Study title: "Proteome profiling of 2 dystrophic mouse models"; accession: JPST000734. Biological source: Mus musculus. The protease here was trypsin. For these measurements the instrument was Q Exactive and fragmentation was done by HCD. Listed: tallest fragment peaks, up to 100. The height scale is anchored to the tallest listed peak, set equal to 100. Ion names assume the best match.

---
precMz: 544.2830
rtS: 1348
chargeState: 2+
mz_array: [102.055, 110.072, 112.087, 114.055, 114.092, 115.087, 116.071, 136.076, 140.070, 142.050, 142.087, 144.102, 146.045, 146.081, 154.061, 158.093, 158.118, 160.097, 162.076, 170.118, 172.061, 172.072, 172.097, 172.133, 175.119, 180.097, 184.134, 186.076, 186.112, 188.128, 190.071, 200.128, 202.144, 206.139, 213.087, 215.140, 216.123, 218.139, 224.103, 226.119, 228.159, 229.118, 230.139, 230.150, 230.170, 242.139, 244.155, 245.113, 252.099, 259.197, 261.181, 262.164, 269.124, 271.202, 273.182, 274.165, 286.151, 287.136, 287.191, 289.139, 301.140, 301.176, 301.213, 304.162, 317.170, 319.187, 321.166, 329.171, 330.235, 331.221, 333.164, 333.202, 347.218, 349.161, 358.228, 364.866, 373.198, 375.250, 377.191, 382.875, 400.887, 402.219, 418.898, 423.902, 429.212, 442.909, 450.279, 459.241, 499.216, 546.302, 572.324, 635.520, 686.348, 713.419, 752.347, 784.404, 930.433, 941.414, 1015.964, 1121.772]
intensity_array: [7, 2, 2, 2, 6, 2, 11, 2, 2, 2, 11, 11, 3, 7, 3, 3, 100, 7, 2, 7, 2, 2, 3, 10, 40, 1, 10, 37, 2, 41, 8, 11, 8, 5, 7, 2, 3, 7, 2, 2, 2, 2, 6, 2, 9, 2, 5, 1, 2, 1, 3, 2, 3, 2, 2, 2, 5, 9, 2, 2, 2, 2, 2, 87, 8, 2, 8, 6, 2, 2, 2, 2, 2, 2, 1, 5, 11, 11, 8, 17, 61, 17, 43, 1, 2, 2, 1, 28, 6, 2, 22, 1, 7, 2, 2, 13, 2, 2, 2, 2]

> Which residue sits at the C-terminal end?
Arginine, written R.

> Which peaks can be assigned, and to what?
{"y1+ +R": 175.119, "y2+ +E": 304.162, "y6+": 686.348, "b1+ +[TMT6plex]-G": 287.191, "b2+ +D": 402.219, "b3+ +G": 459.241, "b4+ +I": 572.324, "b6+ +PD": 784.404, "y1-NH3+": 158.093, "y2-H2O+": 286.151, "y2-NH3+": 287.136, "y4-NH3+": 499.216, "a1+": 259.197, "E immonium": 102.055, "R-NH3 immonium": 112.087, "intact tag": 230.170}

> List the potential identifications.
[TMT6plex]-GDGIPDER
P(correct): 99%

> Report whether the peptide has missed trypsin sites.
There are none.